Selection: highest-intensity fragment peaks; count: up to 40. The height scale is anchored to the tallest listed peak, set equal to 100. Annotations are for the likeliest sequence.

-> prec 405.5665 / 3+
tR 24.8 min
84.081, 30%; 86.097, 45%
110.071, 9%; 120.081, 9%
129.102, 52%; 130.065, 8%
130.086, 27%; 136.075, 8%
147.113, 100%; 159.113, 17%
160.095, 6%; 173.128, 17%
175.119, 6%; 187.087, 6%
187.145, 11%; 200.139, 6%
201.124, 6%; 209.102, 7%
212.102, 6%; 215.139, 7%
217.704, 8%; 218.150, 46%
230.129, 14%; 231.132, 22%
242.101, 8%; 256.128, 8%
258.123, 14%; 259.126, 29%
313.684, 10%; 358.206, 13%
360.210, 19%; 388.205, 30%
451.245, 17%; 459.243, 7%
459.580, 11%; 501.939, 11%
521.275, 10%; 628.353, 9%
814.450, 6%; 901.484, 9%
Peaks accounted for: 147.113 is y1+; 129.102 is y1-H2O+; 86.097 is immonium L/I; 84.081 is immonium K-NH3; 130.086 is y1-NH3+; 451.245 is y8++; 187.145 is a2+; 901.484 is y8+; 628.353 is y5+; 215.139 is b2+; 814.450 is y7+
Best candidate: LTVSSVNNPRK
Probability correct: 99%
Monoisotopic mass: 1213.6779 Da
Precursor mass error: -0.2 ppm
Bonds covered: 5 of 10
Protein match: Protein PAT1 homolog 1 (Patl1, Q3TC46)
Species: Mus musculus
Observed mass: 1213.678 Da
Residues whose order the peaks leave open: L1-T2, S5-V6, N7-R10

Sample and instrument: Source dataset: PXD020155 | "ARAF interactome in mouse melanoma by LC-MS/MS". Species of origin: Mus musculus. Conditions of this sample: strain: NRAS-mutated mouse melanoma cells; material: cultured melanoma cells; medium: HAM F-12 with 10% fetal bovine serum; extract: anti-ARAF immunoprecipitation, on-bead tryptic digest. Enzyme used for proteolysis: trypsin. Mass spectrometer: Q Exactive HF-X. Fragmentation method: HCD.